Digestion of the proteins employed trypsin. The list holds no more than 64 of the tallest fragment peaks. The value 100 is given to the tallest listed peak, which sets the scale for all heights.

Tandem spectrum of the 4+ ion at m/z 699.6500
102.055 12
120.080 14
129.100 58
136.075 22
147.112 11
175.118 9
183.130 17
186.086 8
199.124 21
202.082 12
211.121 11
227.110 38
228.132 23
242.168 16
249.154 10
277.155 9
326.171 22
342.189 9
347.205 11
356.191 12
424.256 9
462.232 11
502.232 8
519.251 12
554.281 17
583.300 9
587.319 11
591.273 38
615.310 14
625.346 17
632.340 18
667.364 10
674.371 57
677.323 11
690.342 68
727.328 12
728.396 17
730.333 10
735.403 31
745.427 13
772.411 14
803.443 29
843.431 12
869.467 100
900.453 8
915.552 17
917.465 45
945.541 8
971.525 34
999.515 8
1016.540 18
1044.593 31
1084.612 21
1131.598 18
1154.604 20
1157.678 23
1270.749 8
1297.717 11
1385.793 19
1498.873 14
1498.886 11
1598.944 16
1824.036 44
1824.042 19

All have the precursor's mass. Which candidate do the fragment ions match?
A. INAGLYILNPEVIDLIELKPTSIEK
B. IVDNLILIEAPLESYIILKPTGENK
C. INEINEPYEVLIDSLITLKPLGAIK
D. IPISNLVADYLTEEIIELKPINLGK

INAGLYILNPEVIDLIELKPTSIEK, labeled A.

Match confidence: secure, 98%
Fragment annotation:
147.112	y1
674.371	y6
915.552	y8
1044.593	y9
1157.678	y10
1270.749	y11
424.256	y11³⁺
1385.793	y12
1498.873	y13
1824.036	y16
228.132	b2
356.191	b4
632.340	b6
745.427	b7
1297.717	b12
129.100	y1-H2O
615.310	b6-NH3
728.396	b7-NH3
326.171	PEV internal
554.281	PEVID internal
667.364	PEVIDL internal
102.055	Imm-E
136.075	Imm-Y